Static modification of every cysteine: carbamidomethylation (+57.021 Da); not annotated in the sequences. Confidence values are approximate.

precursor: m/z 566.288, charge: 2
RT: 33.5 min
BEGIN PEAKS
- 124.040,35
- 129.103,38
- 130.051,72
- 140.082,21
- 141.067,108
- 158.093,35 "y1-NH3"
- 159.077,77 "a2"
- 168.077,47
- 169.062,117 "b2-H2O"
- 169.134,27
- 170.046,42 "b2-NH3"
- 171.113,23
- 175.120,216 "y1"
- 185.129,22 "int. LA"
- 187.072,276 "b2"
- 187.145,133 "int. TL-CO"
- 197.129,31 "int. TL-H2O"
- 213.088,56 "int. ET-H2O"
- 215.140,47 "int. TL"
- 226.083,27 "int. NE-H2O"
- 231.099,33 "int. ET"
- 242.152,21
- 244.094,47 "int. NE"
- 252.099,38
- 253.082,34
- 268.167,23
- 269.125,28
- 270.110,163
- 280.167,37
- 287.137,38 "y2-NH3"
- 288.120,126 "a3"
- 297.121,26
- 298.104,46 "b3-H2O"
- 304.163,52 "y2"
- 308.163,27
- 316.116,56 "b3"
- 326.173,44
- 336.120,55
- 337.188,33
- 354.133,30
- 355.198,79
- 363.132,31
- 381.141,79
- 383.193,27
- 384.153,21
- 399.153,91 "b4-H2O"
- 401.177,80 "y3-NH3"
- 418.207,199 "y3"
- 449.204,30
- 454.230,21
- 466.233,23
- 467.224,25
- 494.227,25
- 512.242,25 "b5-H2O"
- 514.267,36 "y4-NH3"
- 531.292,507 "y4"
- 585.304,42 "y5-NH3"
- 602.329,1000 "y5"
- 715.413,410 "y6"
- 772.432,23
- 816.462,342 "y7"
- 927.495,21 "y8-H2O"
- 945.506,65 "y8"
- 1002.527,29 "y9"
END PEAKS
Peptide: Q(deam)GETLALNER, almost certain, 99%
Monoisotopic mass: 1130.5568 Da; Intensity explained: 77%; Cleavages seen: 9 of 9; Observed mass: 1130.561 Da; Order not fixed by the main ion series: none

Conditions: Sample origin: Homo sapiens. Enzymatic digestion was performed using trypsin. Tandem mass spectra were obtained by HCD.